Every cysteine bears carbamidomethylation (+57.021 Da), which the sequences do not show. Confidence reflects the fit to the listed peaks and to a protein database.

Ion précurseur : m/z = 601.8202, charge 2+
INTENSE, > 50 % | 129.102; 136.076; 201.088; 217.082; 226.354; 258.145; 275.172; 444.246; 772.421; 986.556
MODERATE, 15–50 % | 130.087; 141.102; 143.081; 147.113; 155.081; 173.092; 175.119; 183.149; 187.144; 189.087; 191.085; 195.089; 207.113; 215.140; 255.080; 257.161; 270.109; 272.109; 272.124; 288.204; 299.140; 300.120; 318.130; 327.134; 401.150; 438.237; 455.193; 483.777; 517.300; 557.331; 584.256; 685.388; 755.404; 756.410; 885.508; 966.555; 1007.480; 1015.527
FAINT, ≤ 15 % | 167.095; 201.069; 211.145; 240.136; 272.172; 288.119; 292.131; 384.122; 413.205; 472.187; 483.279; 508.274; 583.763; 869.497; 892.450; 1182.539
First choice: SETLSQLPAEK
Assignment confidence: 99%
Runners-up: none found
Modified residues: none; Formula: C51H87N13O20; Monoisotopic mass: 1201.6190 Da; Matched intensity: 35%; Cleavages seen: 7 of 10; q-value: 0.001; From protein: Transcription factor HIVEP2 (HIVEP2, P31629); Position in protein: 924-934; Organism: Homo sapiens; Precursor neutral mass: 1201.626 Da; Stretches of unproven order: S1-E2, P8-E10
Annotation: {"y1-H2O+": 129.102, "y1-NH3+": 130.087, "y1+": 147.113, "a2+": 189.087, "b2+": 217.082, "y2-H2O+": 258.145, "b3-H2O+": 300.120, "b3+": 318.130, "b4-H2O+": 413.205, "y4+": 444.246, "y5+": 557.331, "y6+": 685.388, "y7+": 772.421, "y8+": 885.508, "y9+": 986.556}

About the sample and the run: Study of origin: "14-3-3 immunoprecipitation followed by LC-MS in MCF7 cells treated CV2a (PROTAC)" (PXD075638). The biological source of the sample is Homo sapiens. Recorded for this sample: strain: MCF7; material: cells; extract: pan-14-3-3 immunoprecipitation. Protease for the digest: trypsin. Acquisition details: instrument Orbitrap Exploris 480, fragmentation HCD.